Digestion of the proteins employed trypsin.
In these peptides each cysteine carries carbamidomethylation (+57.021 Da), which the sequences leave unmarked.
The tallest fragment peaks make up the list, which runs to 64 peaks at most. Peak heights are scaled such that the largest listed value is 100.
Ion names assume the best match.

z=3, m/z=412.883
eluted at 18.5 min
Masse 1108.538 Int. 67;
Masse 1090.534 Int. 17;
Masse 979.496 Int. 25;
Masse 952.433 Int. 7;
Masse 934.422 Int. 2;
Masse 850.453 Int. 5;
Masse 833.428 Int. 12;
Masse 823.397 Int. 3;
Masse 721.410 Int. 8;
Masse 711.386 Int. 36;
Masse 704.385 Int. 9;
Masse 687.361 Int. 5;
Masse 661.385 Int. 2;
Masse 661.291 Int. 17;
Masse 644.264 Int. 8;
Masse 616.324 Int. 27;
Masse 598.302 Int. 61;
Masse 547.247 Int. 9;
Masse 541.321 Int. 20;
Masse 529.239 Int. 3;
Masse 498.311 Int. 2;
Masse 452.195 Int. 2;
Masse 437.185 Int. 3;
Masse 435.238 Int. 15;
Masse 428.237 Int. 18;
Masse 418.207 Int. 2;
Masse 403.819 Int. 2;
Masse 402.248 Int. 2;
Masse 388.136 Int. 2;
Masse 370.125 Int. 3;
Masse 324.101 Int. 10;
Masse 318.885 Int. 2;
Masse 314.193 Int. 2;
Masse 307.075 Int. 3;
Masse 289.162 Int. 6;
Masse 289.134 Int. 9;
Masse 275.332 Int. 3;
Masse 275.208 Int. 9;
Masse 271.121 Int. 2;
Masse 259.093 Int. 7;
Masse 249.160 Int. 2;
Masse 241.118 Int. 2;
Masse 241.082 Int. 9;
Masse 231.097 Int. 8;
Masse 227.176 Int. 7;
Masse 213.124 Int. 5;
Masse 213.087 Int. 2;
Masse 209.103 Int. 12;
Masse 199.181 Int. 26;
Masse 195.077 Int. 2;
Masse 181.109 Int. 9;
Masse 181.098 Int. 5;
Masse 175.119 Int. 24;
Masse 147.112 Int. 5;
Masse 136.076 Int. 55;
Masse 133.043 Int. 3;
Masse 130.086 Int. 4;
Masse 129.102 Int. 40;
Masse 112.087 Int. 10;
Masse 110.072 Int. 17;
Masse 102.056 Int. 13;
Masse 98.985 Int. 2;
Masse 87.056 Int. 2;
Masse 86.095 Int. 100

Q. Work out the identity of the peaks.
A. immonium L/I 86.10; immonium N 87.06; immonium E 102.06; immonium R-NH3 112.09; immonium Y 136.08; y1 175.12; internal EE-CO 231.10; internal EE-H2O 241.08; b2-NH3 241.12; internal EE 259.09; y2-NH3 314.19; internal EEE-H2O 370.13; internal EEE 388.14; y3-NH3 428.24; y4-NH3 541.32; y5-NH3 704.39; y5 721.41; y6-NH3 833.43; y6 850.45; y7 979.50; y8-H2O 1090.53; y8 1108.54

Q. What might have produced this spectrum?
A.
#1 KEEEYLNRR (0.99)

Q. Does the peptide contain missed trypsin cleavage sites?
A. Cleavage did not occur after K1 and R8; the total is 2.

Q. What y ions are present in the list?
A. y1, y5, y6, y7 and y8.

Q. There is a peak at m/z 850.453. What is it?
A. Ion y6 is the peak at m/z 850.453: the last 6 residues (EYLNRR), charge 1+.

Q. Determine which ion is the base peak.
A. m/z 86.095 is labelled immonium L/I, which refers to the immonium ion of leucine or isoleucine.